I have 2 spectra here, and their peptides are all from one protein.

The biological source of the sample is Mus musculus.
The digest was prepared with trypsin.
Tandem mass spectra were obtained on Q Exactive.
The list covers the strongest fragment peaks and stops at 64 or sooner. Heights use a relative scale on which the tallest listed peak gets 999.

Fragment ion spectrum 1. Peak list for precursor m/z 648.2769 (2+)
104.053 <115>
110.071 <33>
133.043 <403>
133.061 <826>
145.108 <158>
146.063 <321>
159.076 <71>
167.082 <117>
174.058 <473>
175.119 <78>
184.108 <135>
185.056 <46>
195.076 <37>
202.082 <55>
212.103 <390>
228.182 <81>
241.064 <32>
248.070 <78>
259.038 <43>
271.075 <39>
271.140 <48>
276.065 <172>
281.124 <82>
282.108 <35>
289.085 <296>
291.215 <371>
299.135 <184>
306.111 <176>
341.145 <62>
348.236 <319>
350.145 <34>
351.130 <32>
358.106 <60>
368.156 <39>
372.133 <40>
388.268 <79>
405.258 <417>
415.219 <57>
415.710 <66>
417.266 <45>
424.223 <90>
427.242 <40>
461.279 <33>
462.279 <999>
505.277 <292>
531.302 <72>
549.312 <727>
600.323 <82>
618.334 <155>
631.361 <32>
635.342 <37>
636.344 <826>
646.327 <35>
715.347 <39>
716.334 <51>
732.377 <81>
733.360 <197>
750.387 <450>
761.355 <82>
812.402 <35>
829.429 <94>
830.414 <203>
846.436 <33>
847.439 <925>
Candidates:
- (+42.01)-MDC(+57.02)PNSSGGGK(+144.10) (firm)
Peak assignments: 104.053 -> imm M | 133.043 -> imm C(cam) | 145.108 -> intact tag | 146.063 -> a1 | 174.058 -> b1 | 184.108 -> int PN-28 | 202.082 -> int NS | 212.103 -> int PN | 248.070 -> int DC(+57.02)-28 | 271.075 -> b2-18 | 276.065 -> int DC(+57.02) | 281.124 -> int PNS-18 | 289.085 -> b2 | 291.215 -> y1 | 299.135 -> int PNS | 348.236 -> y2 | 372.133 -> int C(+57.02)PN | 405.258 -> y3 | 415.219 -> y8-18^2+ | 415.710 -> y8-17^2+ | 424.223 -> y8^2+ | 462.279 -> y4 | 531.302 -> y5-18 | 549.312 -> y5 | 618.334 -> y6-18 | 636.344 -> y6 | 732.377 -> y7-18 | 733.360 -> y7-17 | 750.387 -> y7 | 829.429 -> y8-18 | 830.414 -> y8-17 | 847.439 -> y8

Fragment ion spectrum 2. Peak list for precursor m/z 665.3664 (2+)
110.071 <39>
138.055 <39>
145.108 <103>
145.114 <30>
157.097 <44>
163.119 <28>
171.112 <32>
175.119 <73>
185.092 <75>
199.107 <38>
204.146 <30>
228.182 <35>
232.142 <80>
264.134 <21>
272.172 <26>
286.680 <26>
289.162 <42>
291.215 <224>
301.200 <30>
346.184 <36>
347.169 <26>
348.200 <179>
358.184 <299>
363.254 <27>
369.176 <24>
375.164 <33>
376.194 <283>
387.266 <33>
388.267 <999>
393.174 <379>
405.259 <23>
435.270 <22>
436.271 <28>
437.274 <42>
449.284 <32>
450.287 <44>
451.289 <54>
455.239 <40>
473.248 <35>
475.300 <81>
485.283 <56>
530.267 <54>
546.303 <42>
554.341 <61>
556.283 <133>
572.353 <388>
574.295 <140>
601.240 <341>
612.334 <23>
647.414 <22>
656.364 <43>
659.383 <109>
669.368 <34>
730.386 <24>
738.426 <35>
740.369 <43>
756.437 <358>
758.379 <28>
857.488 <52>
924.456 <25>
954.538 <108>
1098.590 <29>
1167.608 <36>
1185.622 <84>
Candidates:
- (+144.10)-SGSPTPSPSPK(+144.10) (firm)
Peak assignments: 145.108 -> intact tag | 157.097 -> int SP-28 | 171.112 -> int PT-28 | 185.092 -> int SP | 199.107 -> int PT | 204.146 -> a1 | 232.142 -> b1 | 289.162 -> b2 | 291.215 -> y1 | 348.200 -> a3 | 358.184 -> b3-18 | 369.176 -> int PSPS | 376.194 -> b3 | 388.267 -> y2 | 455.239 -> b4-18 | 473.248 -> b4 | 475.300 -> y3 | 546.303 -> a5 | 554.341 -> y4-18 | 556.283 -> b5-18 | 572.353 -> y4 | 574.295 -> b5 | 656.364 -> precursor-18^2+ | 659.383 -> y5 | 730.386 -> a7 | 738.426 -> y6-18 | 740.369 -> b7-18 | 756.437 -> y6 | 758.379 -> b7 | 857.488 -> y7 | 924.456 -> b9-18 | 954.538 -> y8 | 1098.590 -> y10

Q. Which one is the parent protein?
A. Glutamine synthetase (Glul, A0ABJ3FL53).

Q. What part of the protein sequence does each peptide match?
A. MDCPNSSGGGK (1-11), SGSPTPSPSPK (76-86).

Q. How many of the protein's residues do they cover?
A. They account for 22 of the protein's 502 residues (4%).